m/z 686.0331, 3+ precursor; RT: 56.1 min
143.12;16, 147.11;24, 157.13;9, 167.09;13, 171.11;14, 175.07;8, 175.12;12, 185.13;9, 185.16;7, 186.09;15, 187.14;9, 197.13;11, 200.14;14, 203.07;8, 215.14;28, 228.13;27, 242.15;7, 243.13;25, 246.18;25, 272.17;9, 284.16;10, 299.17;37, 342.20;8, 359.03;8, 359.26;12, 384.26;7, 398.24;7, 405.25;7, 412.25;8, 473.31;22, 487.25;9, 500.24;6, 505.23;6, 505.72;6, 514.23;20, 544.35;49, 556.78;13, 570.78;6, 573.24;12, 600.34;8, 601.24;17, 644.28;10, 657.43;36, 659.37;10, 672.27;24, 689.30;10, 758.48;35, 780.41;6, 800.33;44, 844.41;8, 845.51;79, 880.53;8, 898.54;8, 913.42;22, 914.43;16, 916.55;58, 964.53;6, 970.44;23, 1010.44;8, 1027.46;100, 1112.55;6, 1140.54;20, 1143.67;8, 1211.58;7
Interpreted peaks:
  1027.46 b10
  845.51 y8
  916.55 y9
  544.35 y5
  800.33 b7
  299.17 internal-QLG
  657.43 y6
  758.48 y7
  215.14 internal-TL
  228.13 internal-NI
  246.18 y2
  672.27 b6
  147.11 y1
  970.44 b9
  913.42 b8
  473.31 y4
  1140.54 b11
  514.23 b10²⁺
  601.24 b5
  143.12 internal-LG-CO
  186.09 internal-AN
  171.11 internal-LG
  200.14 internal-NI-CO
  573.24 a5
  359.26 y3
  197.13 internal-TL-H2O
  644.28 a6
  187.14 internal-TL-CO
  185.13 internal-LA
  157.13 internal-LA-CO
  175.07 a2
  1010.44 b10-NH3
  412.25 internal-LANI
  203.07 b2
  898.54 y9-H2O
  1143.67 y12
  1211.58 b12
  398.24 internal-ANIV
  242.15 internal-QL
  505.72 b10-NH3²⁺
  570.78 b11²⁺
  1112.55 a11
  505.23 b10-H2O²⁺
Matches:
- DSFGH[+57.0215]AQLGGLASTLANIVK (confidence 70%)
Neutral mass: 2055.077 Da

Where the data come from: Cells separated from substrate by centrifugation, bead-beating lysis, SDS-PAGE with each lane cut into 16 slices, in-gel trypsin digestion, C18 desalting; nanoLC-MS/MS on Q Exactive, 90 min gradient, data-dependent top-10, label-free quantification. Recorded for this sample: organism: SEM1b microbial consortium (Ruminiclostridium thermocellum, Coprothermobacter proteolyticus, Methanothermobacter thermautotrophicus and others); material: cells from culture; medium: spruce cellulose medium; time: 23 h. Protease used: trypsin. Acquired on Q Exactive with HCD.